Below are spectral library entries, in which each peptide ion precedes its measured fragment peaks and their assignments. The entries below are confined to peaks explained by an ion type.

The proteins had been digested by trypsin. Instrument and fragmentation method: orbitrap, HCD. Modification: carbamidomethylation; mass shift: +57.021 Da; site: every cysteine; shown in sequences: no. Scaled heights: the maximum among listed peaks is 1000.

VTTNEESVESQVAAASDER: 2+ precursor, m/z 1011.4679
<peaks>
1477.661 (338) "y14"
1348.633 (526) "y13"
1261.595 (430) "y12"
1162.549 (1000) "y11"
1033.493 (572) "y10"
946.460 (432) "y9"
818.393 (206) "y8"
719.333 (597) "y7"
648.292 (620) "y6"
577.260 (513) "y5"
506.221 (312) "y4"
304.162 (283) "y2"
</peaks>
Assignment confidence: 0.99